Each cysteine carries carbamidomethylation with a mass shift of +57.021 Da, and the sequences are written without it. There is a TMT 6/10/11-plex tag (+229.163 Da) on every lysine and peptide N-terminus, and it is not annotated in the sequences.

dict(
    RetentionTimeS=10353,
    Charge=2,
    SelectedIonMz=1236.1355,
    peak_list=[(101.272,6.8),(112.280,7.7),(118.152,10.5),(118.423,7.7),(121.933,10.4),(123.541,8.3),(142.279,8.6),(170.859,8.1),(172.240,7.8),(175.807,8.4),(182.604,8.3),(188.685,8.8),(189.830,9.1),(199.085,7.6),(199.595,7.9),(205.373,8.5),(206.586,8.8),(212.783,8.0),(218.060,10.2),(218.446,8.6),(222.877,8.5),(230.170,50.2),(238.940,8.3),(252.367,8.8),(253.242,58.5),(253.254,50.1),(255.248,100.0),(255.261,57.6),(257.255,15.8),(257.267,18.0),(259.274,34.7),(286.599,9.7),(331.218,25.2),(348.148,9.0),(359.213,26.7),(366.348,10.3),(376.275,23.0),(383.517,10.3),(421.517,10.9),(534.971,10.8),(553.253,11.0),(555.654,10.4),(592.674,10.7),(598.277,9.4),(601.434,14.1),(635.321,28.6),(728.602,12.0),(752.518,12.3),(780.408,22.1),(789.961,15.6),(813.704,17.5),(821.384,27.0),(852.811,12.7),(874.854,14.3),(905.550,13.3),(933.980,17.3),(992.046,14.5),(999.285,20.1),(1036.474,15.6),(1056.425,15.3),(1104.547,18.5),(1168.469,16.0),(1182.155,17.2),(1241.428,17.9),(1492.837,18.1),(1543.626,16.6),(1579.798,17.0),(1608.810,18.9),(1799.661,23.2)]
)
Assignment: EFEADTNIGCIVLTGMDK, 0.90
Modifications: only the fixed ones | Chemical formula: C101[13C]8H177N23[15N]2O35S2 | Theoretical neutral mass: 2470.2489 Da | Share of listed intensity explained: 18% | Bond coverage: 6 of 17 | From protein: Enoyl-CoA hydratase (MGAL_10B090285, A0A8B6H4R2) | Residues: 81-98 | Organism: Mytilus galloprovincialis | Measured neutral mass: 2470.256 Da
Peak identities: 376.275 [y1 +K], 780.408 [y5], 359.213 [b1 +E], 635.321 [b3 +FE], 821.384 [b5 +AD], 1036.474 [b7 +TN], 331.218 [a1], 230.170 [intact tag]

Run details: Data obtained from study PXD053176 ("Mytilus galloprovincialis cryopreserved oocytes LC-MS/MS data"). Sample organism: Mytilus galloprovincialis. Recorded for this sample: material: oocytes; multiplexed conditions: seawater control, DMSO 1.5 M, ethylene glycol 1.5 M, each cryoprotectant with flash freezing or monitored slow freezing; fraction: 4. Enzymatic digestion was performed using trypsin. Mass spectrometer: LTQ Orbitrap Elite.